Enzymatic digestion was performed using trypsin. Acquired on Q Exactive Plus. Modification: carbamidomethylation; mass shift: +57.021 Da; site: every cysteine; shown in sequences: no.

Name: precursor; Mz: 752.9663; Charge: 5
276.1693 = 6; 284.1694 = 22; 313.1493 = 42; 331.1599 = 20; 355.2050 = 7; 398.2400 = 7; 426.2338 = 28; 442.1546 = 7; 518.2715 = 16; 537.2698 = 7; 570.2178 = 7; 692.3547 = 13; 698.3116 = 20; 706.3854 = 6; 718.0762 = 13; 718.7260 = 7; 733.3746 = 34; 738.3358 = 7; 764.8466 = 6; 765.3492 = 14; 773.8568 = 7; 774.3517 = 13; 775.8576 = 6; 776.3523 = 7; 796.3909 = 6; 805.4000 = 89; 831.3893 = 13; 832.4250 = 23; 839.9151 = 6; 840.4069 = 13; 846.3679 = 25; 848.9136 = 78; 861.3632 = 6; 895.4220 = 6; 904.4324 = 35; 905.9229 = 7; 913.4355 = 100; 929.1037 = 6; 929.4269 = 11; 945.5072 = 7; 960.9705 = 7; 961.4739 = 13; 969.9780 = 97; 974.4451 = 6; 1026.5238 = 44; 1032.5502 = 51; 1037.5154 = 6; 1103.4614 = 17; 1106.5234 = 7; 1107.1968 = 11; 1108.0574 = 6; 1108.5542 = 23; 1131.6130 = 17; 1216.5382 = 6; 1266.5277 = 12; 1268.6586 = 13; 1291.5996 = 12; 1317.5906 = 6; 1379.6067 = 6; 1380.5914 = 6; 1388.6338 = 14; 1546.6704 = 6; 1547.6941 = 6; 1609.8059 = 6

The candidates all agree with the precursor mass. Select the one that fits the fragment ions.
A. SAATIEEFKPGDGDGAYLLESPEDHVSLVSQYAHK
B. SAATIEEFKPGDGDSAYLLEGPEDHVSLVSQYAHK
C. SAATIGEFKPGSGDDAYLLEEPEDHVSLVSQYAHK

Answer: A

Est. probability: 0.99
Fragment annotation:
284.1694 y2 +HK
355.2050 y3 +A
518.2715 y4 +Y
733.3746 y6 +SQ
832.4250 y7 +V
945.5072 y8 +L
1032.5502 y9 +S
1131.6130 y10 +V
1268.6586 y11 +H
692.3547 y12(2+) +D
1609.8059 y14 +PE
805.4000 y14(2+)
537.2698 y14(3+)
848.9136 y15(2+) +S
913.4355 y16(2+) +E
969.9780 y17(2+) +L
1026.5238 y18(2+) +L
1108.0574 y19(2+) +Y
1106.5234 y30(3+)
331.1599 b4
738.3358 b15(2+)
773.8568 b16(2+) +A
796.3909 y14-18(2+)
839.9151 y15-18(2+)
840.4069 y15-17(2+)
904.4324 y16-18(2+)
960.9705 y17-18(2+)
961.4739 y17-17(2+)
313.1493 b4-18
426.2338 b5-18
831.3893 b8-18
764.8466 b16-18(2+)
765.3492 b16-17(2+)
846.3679 b17-18(2+)
276.1693 int. FK
442.1546 int. PGDGD